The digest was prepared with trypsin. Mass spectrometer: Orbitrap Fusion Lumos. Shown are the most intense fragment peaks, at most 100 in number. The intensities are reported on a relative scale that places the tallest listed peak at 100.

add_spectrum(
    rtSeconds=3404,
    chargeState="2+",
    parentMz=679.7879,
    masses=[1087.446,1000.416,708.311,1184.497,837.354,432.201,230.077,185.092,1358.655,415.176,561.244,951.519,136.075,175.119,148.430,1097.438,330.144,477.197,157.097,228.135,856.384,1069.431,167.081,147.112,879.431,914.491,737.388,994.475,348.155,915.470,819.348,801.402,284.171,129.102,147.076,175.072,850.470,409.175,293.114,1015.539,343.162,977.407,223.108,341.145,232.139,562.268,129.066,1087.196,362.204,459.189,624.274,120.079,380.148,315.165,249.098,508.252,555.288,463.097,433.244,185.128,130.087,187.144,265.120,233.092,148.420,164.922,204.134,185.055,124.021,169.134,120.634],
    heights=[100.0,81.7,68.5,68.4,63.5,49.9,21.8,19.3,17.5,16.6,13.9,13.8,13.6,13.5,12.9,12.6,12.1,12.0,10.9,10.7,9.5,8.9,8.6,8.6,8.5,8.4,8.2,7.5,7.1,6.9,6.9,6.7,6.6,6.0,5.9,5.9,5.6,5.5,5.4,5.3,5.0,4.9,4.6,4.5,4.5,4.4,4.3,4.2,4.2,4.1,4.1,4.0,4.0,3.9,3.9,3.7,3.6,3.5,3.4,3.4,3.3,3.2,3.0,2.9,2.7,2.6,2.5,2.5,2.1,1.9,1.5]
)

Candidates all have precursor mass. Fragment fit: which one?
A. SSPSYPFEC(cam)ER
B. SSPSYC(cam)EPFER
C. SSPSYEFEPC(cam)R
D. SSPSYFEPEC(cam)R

C, which is SSPSYEFEPC(cam)R.

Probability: 0.99
Ion assignments:
y(8)	1087.446
y(7)	1000.416
y(5)	708.311
y(9)	1184.497
y(6)	837.354
y(3)	432.201
int(SP)	185.092
y(3)-NH3	415.176
y(4)	561.244
immonium Y	136.075
y(1)	175.119
int(PSY-H2O)	330.144
int(PSYE)	477.197
int(SP-CO)	157.097
y(8)-H2O	1069.431
int(SP-H2O)	167.081
int(PSY)	348.155
y(6)-H2O	819.348
a(2)	147.076
b(2)	175.072
int(YE)	293.114
b(4)-H2O	341.145
immonium F	120.079
int(YE-CO)	265.120